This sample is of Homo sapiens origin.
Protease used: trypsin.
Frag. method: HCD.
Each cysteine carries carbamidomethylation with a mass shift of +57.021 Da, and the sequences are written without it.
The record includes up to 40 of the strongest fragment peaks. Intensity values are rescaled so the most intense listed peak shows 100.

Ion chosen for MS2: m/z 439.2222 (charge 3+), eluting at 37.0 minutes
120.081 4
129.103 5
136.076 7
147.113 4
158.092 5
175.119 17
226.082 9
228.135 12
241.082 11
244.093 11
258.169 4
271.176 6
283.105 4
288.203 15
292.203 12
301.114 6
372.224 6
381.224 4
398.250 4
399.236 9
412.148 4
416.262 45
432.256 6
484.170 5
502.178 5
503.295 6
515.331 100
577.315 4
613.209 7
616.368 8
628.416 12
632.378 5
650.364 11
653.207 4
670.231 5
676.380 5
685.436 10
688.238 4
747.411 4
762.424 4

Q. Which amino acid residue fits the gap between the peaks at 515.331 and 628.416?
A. Difference 113.085, in line with leucine or isoleucine (L/I) (residue mass 113.084).

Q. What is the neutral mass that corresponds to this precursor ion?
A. 1314.645 Da; that is (m/z − 1.00728) times 3.

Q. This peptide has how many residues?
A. 11 amino acid residues.

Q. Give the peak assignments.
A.
y1-NH3: 158.092
y1: 175.119
int EN-H2O: 226.082
int VQ: 228.135
b2-H2O: 241.082
int EN: 244.093
y4++: 258.169
y2-NH3: 271.176
int NEG-H2O: 283.105
y2: 288.203
int NEG: 301.114
y3-H2O: 398.250
y3-NH3: 399.236
y3: 416.262
b4-H2O: 484.170
b4: 502.178
y4: 515.331
b5-H2O: 613.209
y5: 628.416
b6-H2O: 670.231
y6: 685.436
b6: 688.238

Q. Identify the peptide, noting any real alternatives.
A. EEENEGIVQLR, firm

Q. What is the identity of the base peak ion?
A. m/z 515.331 is y4: the last 4 residues (VQLR), charge 1+.